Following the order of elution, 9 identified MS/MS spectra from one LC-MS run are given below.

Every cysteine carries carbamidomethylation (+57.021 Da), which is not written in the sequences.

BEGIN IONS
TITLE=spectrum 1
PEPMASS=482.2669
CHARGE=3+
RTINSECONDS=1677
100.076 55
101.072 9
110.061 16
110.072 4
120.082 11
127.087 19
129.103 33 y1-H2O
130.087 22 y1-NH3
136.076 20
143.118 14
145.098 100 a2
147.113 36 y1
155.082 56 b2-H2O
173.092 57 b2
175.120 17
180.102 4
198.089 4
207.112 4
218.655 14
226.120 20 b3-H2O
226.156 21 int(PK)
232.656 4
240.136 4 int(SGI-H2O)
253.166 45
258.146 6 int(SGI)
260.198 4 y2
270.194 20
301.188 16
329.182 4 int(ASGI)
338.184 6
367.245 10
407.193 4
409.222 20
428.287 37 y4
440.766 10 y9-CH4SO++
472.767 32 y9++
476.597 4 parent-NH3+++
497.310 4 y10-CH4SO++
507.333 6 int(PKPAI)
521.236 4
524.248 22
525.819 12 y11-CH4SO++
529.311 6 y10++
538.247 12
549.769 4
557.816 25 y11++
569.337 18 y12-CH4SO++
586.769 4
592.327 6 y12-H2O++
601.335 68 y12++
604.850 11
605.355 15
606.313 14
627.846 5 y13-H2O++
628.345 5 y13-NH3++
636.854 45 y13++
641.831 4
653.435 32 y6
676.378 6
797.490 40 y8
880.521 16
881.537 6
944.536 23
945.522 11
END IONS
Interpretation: ATASGIM(ox)GSPKPAIK
Reliability: 99%

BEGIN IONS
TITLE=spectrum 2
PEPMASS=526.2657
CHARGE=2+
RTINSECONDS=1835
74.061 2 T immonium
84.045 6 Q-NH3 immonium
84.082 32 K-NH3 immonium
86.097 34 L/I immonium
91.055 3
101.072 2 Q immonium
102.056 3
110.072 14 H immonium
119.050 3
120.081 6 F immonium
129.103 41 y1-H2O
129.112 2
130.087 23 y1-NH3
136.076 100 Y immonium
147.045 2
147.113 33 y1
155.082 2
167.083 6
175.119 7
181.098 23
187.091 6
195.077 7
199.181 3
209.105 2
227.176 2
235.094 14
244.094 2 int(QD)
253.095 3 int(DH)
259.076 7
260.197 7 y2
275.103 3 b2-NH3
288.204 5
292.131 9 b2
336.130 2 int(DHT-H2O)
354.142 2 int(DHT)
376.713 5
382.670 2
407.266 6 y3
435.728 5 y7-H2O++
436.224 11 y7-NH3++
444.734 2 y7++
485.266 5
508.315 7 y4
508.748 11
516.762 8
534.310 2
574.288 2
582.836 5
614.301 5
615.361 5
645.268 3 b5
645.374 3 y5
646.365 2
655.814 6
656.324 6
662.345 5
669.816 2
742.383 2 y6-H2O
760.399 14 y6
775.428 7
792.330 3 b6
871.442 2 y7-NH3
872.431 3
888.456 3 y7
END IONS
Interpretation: YQDHTFLK
Reliability: 99%

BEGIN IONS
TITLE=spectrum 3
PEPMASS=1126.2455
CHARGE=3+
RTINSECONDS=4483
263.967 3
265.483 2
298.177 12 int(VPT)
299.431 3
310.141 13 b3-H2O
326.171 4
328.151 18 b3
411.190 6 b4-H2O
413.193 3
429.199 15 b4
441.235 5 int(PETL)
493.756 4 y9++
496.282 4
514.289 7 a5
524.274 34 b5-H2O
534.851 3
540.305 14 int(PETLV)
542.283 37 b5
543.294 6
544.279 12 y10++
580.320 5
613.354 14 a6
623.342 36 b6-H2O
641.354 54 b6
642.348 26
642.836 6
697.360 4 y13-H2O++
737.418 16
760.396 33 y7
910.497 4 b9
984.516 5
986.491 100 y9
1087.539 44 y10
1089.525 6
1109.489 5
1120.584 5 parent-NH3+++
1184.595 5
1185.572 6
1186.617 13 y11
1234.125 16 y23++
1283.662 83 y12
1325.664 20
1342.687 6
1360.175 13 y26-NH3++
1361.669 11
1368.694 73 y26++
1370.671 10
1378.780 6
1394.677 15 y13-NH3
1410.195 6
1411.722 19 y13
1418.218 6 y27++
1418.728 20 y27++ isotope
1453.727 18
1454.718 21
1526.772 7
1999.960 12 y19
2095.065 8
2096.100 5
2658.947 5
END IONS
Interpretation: TPETLVPTAPKLEPSTSTDQPVTPEPTSQATR
Reliability: 90%

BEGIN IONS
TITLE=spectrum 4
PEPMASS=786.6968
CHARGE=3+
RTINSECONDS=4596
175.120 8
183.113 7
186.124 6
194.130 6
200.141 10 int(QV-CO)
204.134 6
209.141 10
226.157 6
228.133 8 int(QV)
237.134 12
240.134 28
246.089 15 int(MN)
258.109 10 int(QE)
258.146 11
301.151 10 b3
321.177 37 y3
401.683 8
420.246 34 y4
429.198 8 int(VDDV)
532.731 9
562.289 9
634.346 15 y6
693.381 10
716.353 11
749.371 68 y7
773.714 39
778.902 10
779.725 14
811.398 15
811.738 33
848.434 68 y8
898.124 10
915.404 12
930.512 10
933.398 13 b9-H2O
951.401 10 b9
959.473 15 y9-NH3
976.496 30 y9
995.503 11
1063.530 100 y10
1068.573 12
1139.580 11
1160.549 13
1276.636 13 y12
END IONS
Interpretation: TAQETSTMTMNVSQVDDVVSSK
Reliability: 90%

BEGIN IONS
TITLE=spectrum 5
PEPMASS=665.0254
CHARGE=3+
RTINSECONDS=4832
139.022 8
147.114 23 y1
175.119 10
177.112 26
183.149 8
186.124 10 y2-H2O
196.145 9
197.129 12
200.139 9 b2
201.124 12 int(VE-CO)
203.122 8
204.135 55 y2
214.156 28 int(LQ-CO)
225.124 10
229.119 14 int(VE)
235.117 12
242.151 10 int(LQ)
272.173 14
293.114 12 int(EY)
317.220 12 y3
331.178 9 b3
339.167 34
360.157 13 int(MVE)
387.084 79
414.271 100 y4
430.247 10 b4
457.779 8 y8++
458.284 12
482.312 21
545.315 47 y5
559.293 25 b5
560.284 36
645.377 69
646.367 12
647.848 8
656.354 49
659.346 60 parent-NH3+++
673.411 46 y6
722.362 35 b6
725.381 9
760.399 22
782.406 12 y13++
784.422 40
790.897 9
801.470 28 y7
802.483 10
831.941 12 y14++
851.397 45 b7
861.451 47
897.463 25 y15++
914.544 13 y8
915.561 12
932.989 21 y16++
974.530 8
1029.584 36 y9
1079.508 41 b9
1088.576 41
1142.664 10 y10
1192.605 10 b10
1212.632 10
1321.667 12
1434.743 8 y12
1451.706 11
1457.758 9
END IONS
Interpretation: KAMVEYEIDLQKMPLGK
Reliability: 99%

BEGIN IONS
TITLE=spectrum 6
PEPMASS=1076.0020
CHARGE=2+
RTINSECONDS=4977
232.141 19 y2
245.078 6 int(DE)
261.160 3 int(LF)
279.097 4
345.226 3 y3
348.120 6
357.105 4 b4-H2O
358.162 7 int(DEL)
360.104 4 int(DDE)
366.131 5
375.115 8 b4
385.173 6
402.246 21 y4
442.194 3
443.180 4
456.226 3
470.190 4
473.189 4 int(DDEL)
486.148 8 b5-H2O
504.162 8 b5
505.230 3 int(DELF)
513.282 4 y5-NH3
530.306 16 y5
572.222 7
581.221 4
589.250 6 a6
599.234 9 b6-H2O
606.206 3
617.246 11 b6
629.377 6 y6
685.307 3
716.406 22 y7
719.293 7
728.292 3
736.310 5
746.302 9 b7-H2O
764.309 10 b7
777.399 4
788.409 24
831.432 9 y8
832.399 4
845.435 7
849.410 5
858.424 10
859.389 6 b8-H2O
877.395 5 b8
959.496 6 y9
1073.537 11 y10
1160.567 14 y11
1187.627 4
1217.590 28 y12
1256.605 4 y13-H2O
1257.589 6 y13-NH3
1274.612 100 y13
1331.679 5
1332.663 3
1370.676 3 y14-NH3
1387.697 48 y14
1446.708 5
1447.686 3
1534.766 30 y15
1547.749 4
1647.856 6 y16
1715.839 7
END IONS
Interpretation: GSDDELFLGGSNQDSVQGLGR
Reliability: 99%

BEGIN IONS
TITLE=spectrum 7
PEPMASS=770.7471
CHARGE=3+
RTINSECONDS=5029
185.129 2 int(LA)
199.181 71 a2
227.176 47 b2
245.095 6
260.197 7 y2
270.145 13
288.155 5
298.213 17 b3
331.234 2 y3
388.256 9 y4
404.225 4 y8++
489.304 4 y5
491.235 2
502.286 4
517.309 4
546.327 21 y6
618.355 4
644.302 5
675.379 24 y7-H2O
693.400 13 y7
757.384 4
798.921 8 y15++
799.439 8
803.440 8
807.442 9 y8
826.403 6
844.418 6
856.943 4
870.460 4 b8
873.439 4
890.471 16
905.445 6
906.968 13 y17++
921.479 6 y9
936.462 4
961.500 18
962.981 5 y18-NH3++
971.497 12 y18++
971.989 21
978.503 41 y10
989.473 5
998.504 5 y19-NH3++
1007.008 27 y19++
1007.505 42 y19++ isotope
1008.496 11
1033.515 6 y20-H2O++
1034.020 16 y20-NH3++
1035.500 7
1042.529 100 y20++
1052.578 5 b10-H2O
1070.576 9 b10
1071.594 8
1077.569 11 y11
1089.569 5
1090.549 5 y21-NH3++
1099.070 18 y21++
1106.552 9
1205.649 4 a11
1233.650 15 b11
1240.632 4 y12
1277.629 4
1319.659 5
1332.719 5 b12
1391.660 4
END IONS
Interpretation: ILAAETDRLSYVGNNFGTGALK
Reliability: 99%
Likely co-fragmented peptide: STVLTPM(ox)FVETQASQGTLQTR, charge 3, m/z 771.06; its peaks: 288.155 b3; 502.286 b5; 517.309 y4; 618.355 y5; 803.440 y7; 890.471 y8; 1089.569 y10; 1319.659 y12

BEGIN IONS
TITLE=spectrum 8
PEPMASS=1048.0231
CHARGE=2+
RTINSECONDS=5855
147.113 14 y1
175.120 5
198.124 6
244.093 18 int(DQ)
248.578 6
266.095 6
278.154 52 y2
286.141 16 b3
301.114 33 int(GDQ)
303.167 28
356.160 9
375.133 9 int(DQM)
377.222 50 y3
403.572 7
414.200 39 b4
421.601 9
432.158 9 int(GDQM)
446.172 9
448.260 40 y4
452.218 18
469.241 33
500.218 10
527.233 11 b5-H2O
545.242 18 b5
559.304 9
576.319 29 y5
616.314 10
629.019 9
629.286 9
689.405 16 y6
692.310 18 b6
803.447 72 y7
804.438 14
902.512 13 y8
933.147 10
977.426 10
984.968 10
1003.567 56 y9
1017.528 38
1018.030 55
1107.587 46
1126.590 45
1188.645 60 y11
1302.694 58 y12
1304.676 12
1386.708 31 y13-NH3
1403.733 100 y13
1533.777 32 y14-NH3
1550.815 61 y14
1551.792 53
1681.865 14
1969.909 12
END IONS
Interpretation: LGDQMFTNGQTVNLQAVMK
Reliability: 99%

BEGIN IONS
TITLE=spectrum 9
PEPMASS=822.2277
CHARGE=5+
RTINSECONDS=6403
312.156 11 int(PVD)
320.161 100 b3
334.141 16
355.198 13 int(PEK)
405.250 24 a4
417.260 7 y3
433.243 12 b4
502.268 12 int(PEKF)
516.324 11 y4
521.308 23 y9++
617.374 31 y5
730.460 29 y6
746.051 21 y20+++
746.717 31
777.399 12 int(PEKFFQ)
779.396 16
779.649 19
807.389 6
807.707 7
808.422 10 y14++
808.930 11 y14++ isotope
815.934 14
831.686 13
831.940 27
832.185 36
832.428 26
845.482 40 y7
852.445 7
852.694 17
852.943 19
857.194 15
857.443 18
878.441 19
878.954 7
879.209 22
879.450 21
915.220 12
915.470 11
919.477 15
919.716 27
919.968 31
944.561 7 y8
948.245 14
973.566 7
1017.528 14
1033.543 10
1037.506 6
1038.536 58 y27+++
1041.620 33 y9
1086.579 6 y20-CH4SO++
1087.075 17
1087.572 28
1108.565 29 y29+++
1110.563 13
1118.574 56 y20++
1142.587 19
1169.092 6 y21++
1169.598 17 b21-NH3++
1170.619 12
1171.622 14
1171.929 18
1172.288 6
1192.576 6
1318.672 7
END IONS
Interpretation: YGVIYSTPLPEKFFQTPEGLSHGIQM(ox)EPVDLTVNKR
Reliability: 90%

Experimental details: Taxonomy: Homo sapiens. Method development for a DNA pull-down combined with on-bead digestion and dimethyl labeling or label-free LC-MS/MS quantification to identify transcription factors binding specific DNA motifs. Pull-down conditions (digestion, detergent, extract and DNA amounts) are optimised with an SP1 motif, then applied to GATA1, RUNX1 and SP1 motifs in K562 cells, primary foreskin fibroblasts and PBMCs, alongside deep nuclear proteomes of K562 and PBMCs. The peptides come from proteins digested with trypsin. These are HCD spectra.